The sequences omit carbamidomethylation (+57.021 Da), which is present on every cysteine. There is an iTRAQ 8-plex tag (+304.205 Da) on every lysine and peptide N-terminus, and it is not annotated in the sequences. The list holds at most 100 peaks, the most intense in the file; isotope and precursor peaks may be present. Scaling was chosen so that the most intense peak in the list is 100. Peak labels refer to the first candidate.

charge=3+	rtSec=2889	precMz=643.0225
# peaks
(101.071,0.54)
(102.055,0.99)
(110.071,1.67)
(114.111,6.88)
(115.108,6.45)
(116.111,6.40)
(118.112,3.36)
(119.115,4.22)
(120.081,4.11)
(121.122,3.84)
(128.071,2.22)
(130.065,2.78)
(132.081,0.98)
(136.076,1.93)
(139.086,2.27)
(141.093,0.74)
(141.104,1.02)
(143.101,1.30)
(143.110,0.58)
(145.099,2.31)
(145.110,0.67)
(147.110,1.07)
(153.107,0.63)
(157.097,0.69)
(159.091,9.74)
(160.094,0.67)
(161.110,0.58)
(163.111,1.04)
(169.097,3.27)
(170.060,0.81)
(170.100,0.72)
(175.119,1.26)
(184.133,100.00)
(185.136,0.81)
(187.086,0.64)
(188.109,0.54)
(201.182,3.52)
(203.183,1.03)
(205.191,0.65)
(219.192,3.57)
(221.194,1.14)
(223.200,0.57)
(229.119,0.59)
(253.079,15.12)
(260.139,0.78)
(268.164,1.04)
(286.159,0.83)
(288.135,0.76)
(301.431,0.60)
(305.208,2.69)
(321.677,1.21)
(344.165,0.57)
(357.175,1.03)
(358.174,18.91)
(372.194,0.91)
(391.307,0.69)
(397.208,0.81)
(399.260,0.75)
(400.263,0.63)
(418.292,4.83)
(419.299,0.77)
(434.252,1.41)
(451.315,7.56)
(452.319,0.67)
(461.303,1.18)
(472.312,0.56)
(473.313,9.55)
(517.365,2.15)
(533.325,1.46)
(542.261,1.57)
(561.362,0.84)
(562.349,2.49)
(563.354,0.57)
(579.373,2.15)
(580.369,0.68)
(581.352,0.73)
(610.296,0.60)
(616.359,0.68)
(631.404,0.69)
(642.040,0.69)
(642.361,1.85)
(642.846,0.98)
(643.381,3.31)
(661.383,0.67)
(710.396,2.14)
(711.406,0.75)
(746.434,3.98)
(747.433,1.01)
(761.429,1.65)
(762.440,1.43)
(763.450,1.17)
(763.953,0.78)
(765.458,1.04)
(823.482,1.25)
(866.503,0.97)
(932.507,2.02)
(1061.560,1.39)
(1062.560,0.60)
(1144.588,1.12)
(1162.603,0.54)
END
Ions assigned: y1 = 451.32 | y2 = 579.37 | y3 = 765.46 | y4 = 866.50 | b1 = 418.29 | b2 = 517.37 | b3 = 631.40 | b4 = 746.43 | b5 = 932.51 | b6 = 1061.56 | b7 = 1162.60 | y2-H2O = 561.36 | y2-NH3 = 562.35 | b7-H2O = 1144.59 | imm Q = 101.07 | imm E = 102.06 | imm W = 159.09 | tag reporter = 114.11 | tag reporter = 115.11 | tag reporter = 116.11 | tag reporter = 118.11 | tag reporter = 119.12 | tag reporter = 121.12 | imm W M+1 = 160.09 | b1 M+1 = 419.30 | y1 M+1 = 452.32 | y2-NH3 M+1 = 563.35 | b4 M+1 = 747.43 | b6 M+1 = 1062.56
Candidate sequences:
* LVNDWETWQK (99%)
Elemental formula: C75[13C]14H135N21[15N]2O24
Calculated mass: 1926.0461 Da
Mass error: -0.2 ppm
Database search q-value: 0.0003
Order taken from the database: none

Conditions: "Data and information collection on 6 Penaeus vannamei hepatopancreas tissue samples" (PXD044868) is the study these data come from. Biological source: Penaeus vannamei. Sample details: material: hepatopancreas; treatment: white spot syndrome virus infection; time: 12 h post infection. Protease used: trypsin. Tandem mass spectra were obtained on Q Exactive HF.